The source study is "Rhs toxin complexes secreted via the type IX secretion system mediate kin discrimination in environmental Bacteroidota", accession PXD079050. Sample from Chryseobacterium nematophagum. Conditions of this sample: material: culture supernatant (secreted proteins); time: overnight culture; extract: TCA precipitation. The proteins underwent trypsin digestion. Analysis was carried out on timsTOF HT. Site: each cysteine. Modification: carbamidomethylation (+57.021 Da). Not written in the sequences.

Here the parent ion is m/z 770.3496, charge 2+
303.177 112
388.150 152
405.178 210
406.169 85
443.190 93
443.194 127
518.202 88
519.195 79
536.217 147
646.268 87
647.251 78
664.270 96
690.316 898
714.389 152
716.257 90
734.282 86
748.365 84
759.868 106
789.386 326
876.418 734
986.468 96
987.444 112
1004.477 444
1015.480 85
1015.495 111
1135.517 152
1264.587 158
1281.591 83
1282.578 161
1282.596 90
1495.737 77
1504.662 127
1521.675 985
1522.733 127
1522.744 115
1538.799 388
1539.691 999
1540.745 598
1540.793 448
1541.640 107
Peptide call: QEFMQSVGNTDQR
Assignment confidence: confident, 99%
Formula: C62H98N20O24S
Share of listed intensity explained: 54%
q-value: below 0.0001
Taxon: Chryseobacterium nematophagum
Observed mass: 1538.685 Da
Order not fixed by the main ion series: Q1-E2, G8-D11, Q12-R13
Explained peaks: 303.18 is y2, 388.15 is b3-NH3, 405.18 is b3, 518.20 is b4-H2O, 519.20 is b4-NH3, 536.22 is b4, 646.27 is b5-H2O, 647.25 is b5-NH3, 664.27 is b5, 690.32 is y6, 734.28 is b6-NH3, 789.39 is y7, 876.42 is y8, 986.47 is y9-H2O, 987.44 is y9-NH3, 1004.48 is y9, 1135.52 is y10, 1282.58 is y11, 1539.69 is p